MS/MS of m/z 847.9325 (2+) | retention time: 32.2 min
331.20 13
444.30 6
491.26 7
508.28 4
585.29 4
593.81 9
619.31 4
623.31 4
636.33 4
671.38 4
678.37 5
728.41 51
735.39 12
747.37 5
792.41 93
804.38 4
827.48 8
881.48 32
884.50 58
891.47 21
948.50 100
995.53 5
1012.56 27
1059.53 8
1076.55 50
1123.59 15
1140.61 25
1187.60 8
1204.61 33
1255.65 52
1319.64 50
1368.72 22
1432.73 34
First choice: YVLDQQGVGGSM(ox)IGVR
Chance of being right: 0.99
Mods: oxidation on M12
Calculated mass: 1693.8458 Da
Share of listed intensity explained: 89%
Backbone bonds with an ion: 10 of 15
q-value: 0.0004
Order not shown by the fragments: Y1-V2, S11-M12, I13-R16
Assigned peaks: y(4)+ = 444.30 | y(6)+ = 678.37 | y(7)+ = 735.39 | y(8)+ = 792.41 | y(9)+ = 891.47 | y(10)+ = 948.50 | y(11)+ = 1076.55 | y(12)+ = 1204.61 | y(13)+ = 1319.64 | y(14)+ = 1432.73 | b(4)+ = 491.26 | b(5)+ = 619.31 | b(6)+ = 747.37 | b(7)+ = 804.38 | y(8)-CH4SO+ = 728.41 | y(9)-CH4SO+ = 827.48 | y(10)-CH4SO+ = 884.50 | y(11)-CH4SO+ = 1012.56 | y(11)-NH3+ = 1059.53 | y(12)-CH4SO+ = 1140.61 | y(12)-NH3+ = 1187.60 | y(12)-H2O++ = 593.81 | y(13)-CH4SO+ = 1255.65 | y(14)-CH4SO+ = 1368.72

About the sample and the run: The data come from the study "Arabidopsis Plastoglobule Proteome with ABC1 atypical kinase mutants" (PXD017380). Biological source: Arabidopsis thaliana. The protease here was trypsin. Measurements were performed with Q Exactive as the instrument.